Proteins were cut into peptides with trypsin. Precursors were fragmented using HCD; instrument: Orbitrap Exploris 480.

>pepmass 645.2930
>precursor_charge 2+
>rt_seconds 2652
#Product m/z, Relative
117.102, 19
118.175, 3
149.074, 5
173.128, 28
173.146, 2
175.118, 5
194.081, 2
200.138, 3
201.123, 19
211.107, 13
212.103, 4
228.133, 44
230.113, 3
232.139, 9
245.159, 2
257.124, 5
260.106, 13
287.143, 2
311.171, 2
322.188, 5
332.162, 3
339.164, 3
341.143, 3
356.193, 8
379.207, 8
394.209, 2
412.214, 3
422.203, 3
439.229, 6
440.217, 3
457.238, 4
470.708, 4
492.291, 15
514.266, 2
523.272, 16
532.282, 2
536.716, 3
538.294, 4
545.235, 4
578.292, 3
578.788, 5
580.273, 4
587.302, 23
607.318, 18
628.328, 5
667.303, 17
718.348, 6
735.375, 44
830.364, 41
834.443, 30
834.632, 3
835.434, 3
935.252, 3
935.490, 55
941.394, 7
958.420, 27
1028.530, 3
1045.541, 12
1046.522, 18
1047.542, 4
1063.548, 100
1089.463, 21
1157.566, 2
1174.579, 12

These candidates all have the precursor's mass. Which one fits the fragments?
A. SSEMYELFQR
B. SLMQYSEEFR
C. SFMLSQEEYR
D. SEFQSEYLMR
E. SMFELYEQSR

Selected: B, SLMQYSEEFR. b and y ions matched: 1 for A, 10 for B, 1 for C, 1 for D and 1 for E.

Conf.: firm, 99%
Peak labels:
- y1, 175.118
- y2, 322.188
- y4, 580.273
- y5, 667.303
- y6, 830.364
- y7, 958.420
- y8, 1089.463
- y8^2, 545.235
- b2, 201.123
- b3, 332.162
- y7-17, 941.394
- y7-18^2, 470.708
- a2, 173.128